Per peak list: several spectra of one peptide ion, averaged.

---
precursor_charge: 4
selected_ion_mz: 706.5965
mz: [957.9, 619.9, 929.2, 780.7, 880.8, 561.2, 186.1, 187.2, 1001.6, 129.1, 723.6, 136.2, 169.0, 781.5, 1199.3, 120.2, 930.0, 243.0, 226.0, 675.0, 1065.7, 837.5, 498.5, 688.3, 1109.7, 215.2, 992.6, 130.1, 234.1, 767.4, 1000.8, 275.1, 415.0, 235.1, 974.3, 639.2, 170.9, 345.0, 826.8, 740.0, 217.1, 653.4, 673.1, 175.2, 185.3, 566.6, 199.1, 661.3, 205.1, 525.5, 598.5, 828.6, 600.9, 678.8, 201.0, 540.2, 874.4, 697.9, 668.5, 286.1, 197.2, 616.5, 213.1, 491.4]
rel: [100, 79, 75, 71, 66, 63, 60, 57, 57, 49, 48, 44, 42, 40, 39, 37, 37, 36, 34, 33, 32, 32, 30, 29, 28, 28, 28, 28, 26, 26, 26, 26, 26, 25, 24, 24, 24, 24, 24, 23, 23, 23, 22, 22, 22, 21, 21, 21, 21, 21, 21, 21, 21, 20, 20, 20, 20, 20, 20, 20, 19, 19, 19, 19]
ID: GQGFDTSESGPSLN[Deamidated]TTRPTISKPTESK
Conf.: 0.99
PTMs: deamidation on N14
Formula: C118H191N33O47
Calculated monoisotopic mass: 2822.3570 Da
Intensity explained: 43%
Order not fixed by the main ion series: G1-Q2, F4-T6, S7-E8, P11-S12, T16-K22, P23-E25, S26-K27
Assignments:
234.1,y2
561.2,y5
673.1,y12^2
723.6,y13^2
780.7,y14^2
837.5,y15^2
619.9,y17^3
957.9,y18^2
639.2,y18^3
1001.6,y19^2
1109.7,y21^2
186.1,b2
243.0,b3
129.1,y1-H2O
217.1,y2-NH3
828.6,y15-H2O^2
992.6,y19-H2O^2
169.0,b2-NH3
215.2,a3
345.0,y3-H2O or y6^2
120.2,immonium F

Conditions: Species sampled: Zea mays. Fragmentation | HCD. Fragment m/z values are accurate only to about 0.5.